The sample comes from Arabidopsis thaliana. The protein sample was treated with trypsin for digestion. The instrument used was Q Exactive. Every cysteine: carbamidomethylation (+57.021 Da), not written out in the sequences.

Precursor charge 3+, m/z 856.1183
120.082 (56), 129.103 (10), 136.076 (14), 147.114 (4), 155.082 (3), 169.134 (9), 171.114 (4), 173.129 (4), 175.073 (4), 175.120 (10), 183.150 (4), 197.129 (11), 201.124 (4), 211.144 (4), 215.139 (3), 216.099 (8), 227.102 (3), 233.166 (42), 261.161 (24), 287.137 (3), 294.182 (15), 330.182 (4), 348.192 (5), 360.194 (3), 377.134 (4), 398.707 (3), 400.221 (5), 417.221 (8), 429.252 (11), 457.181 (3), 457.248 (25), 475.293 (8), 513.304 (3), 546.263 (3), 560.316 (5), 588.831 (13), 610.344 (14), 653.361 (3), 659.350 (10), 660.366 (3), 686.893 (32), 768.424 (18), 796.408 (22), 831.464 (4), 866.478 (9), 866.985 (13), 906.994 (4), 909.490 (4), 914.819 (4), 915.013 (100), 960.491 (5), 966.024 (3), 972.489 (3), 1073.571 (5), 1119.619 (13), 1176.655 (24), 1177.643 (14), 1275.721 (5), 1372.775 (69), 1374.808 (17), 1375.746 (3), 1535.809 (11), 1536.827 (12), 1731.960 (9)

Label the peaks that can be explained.
120.082: imm F
136.076: imm Y
155.082: internal GP
169.134: internal PV-CO
173.129: internal LS-CO
175.073: internal SS
175.120: y1
183.150: internal PL-CO
197.129: internal PV
201.124: internal LS
211.144: internal PL
233.166: a2
261.161: b2
294.182: internal PPV
330.182: y5²⁺
348.192: b3
360.194: internal PVY
377.134: internal SSSD
398.707: y6²⁺
417.221: y3
457.248: internal PPVY
546.263: y4
560.316: y9²⁺
588.831: y10²⁺
659.350: y5
686.893: y12²⁺
768.424: y13²⁺
796.408: y6
866.478: y15²⁺
866.985: y15²⁺+i
909.490: y7
915.013: y16²⁺
1119.619: y9
1176.655: y10
1275.721: y11
1372.775: y12
1731.960: y15

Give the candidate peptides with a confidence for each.
FLSSSDTPPVYPVGPLLHLENQR - confident

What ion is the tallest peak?
The ion at m/z 915.013 is y16²⁺, corresponding to the last 16 residues (PPVYPVGPLLHLENQR), charge 2+.

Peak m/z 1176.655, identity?
The peak at m/z 1176.655 belongs to y10, i.e. the last 10 residues (GPLLHLENQR), charge 1+.

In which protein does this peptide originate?
UDP-glycosyltransferase 71B7 (UGT71B7, Q9LSY5), residues 232 to 254 (not unique: other genes encoding it, 2).